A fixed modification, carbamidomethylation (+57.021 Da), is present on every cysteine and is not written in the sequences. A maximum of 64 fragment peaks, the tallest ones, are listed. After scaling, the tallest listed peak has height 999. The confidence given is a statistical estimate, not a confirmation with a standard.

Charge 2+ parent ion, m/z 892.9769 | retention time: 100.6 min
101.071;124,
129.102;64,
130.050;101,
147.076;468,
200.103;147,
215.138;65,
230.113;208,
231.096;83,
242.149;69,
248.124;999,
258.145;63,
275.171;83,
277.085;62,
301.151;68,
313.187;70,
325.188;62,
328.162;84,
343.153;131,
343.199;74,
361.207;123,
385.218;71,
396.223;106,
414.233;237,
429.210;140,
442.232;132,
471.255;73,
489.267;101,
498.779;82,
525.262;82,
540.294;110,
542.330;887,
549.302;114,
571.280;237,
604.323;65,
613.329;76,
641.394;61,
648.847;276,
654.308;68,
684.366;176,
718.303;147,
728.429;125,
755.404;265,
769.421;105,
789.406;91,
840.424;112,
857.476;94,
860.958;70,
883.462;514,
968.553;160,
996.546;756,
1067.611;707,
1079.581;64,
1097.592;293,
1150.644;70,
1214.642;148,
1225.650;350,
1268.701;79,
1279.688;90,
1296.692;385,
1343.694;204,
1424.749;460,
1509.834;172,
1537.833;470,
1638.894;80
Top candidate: RLDADLAQITQAQITQ [firm, 99%]
Modified residues: none
Molecular formula: C75H129N23O27
Calculated mass: 1783.9428 Da
Mass error: -2.0 ppm
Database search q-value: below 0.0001
Neutral mass: 1783.939 Da
Annotation:
101.071;124 (Imm-Q),
129.102;64 (?),
130.050;101 (y_1-17),
147.076;468 (y_1),
200.103;147 (int. AQ),
215.138;65 (int. IT),
230.113;208 (y_2-18),
231.096;83 (y_2-17),
242.149;69 (int. QI),
248.124;999 (y_2),
258.145;63 (?),
275.171;83 (?),
277.085;62 (?),
301.151;68 (int. TQA),
313.187;70 (int. LAQ),
325.188;62 (?),
328.162;84 (int. QAQ),
343.153;131 (?),
343.199;74 (y_3-18),
361.207;123 (y_3),
385.218;71 (b_3),
396.223;106 (?),
414.233;237 (int. AQIT),
429.210;140 (int. TQAQ),
442.232;132 (b_8(2+)),
471.255;73 (y_4-18),
489.267;101 (y_4),
498.779;82 (b_9(2+)),
525.262;82 (?),
540.294;110 (b_10-18(2+)),
542.330;887 (?),
549.302;114 (b_10(2+)),
571.280;237 (b_5),
604.323;65 (b_11-18(2+)),
613.329;76 (b_11(2+)),
641.394;61 (?),
648.847;276 (b_12(2+)),
654.308;68 (?),
684.366;176 (b_6),
718.303;147 (?),
728.429;125 (?),
755.404;265 (b_7),
769.421;105 (b_14(2+)),
789.406;91 (y_7),
840.424;112 (?),
857.476;94 (?),
860.958;70 (?),
883.462;514 (b_8),
968.553;160 (a_9),
996.546;756 (b_9),
1067.611;707 (?),
1079.581;64 (b_10-18),
1097.592;293 (b_10),
1150.644;70 (?),
1214.642;148 (?),
1225.650;350 (b_11),
1268.701;79 (a_12),
1279.688;90 (?),
1296.692;385 (b_12),
1343.694;204 (?),
1424.749;460 (b_13),
1509.834;172 (a_14),
1537.833;470 (b_14),
1638.894;80 (b_15)
Probable second peptide in the scan: GDLGVEM[+15.9949]PLESVPGIQK [z=2] - y_2 275.171, y_5 542.330, y_6 641.394, b_7 718.303, y_7 728.429, y_8 857.476, y_10 1067.611, y_11 1214.642, y_12 1343.694

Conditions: For digestion, trypsin was used. Mass spectrometer: Orbitrap Exploris 480. Fragmentation method: HCD.